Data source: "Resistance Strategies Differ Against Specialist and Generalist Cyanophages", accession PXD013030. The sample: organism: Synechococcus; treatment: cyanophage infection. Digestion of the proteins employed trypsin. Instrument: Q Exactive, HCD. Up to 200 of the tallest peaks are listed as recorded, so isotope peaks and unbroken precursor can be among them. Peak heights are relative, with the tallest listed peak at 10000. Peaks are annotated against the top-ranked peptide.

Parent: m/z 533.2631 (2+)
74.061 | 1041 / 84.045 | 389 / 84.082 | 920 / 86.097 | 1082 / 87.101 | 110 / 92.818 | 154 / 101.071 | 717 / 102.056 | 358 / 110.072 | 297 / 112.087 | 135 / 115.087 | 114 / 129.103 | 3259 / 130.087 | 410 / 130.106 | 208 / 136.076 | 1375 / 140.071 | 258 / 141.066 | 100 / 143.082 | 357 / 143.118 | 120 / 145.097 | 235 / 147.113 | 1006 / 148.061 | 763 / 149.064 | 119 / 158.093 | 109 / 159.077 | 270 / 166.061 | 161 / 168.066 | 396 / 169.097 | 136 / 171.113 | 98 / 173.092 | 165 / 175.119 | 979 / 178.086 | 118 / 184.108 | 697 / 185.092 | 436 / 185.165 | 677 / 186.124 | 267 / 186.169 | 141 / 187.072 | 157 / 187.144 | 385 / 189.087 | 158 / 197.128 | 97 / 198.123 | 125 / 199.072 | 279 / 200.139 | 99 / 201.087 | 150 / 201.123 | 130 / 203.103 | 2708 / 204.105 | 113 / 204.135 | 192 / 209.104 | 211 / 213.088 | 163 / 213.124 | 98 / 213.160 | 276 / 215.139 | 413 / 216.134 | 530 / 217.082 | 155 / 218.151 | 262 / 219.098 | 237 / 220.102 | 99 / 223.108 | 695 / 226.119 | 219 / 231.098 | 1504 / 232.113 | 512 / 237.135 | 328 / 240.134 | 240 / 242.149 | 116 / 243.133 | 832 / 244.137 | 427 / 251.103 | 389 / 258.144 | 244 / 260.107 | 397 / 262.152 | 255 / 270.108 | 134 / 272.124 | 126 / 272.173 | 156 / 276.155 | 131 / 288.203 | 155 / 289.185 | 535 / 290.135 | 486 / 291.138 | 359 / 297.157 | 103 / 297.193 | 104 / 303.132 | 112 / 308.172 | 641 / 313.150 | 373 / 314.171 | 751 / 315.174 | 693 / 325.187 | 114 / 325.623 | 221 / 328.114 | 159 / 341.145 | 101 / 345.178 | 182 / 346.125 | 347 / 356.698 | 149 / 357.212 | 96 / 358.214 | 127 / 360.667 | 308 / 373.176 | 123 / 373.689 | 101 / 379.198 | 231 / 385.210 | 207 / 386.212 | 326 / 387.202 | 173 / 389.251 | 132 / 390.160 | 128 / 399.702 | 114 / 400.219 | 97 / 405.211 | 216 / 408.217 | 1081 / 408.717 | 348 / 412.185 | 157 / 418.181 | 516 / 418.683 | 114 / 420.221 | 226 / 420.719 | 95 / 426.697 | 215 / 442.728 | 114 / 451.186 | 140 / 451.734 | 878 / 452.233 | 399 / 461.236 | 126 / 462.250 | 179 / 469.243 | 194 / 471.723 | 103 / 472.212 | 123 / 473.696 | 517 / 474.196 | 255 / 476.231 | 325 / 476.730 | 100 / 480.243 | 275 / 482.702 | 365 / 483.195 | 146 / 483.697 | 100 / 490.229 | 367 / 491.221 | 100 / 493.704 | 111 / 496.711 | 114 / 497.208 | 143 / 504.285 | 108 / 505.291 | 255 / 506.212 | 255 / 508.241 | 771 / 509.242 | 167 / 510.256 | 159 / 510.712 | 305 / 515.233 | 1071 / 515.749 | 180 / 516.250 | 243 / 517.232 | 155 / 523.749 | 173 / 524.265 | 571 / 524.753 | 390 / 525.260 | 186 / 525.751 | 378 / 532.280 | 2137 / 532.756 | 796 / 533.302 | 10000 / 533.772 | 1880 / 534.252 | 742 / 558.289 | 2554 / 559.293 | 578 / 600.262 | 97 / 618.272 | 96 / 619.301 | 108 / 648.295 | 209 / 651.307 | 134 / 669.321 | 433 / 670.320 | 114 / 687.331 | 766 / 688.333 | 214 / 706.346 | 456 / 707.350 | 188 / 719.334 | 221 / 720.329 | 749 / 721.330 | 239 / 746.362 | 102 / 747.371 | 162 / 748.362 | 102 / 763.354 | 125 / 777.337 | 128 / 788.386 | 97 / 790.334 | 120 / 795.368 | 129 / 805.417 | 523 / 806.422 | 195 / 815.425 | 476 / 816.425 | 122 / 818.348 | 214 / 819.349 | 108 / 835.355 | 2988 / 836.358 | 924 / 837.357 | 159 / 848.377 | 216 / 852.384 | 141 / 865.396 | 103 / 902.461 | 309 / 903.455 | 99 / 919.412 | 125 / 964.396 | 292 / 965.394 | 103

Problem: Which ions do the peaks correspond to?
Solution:
  147.113 y1+ +K
  218.151 y2+ +A
  289.185 y3+ +A
  461.236 y5+ +GD
  558.289 y6+ +P
  687.331 y7+ +E
  815.425 y8+ +K
  408.217 y8++
  902.461 y9+ +S
  451.734 y9++
  251.103 b2+ +YS
  379.198 b3+ +K
  508.241 b4+ +E
  777.337 b7+ +PGD
  848.377 b8+ +A
  919.412 b9+ +A
  129.103 y1-H2O+
  130.087 y1-NH3+
  200.139 y2-H2O+
  201.123 y2-NH3+
  669.321 y7-H2O+
  399.702 y8-NH3++
  442.728 y9-H2O++
  490.229 b4-H2O+
  223.108 a2+
  480.243 a4+
  524.265 prec-H2O++
  524.753 prec-NH3++
  270.108 internal PGD
  341.145 internal PGDA
  345.178 internal SKE
  412.185 internal PGDAA
  84.045 imm(E-H2O)
  84.082 imm(K-NH3)
  102.056 imm(E)
  136.076 imm(Y)
  130.106 y1-H2O+ M+1
  408.717 y8++ M+1
  452.233 y9++ M+1
  509.242 b4+ M+1
  559.293 y6+ M+1
  670.320 y7-H2O+ M+1
  688.333 y7+ M+1
  816.425 y8+ M+1

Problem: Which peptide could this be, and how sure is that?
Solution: YSKEPGDAAK
Estimated confidence: 99%
Other possibilities: none in contention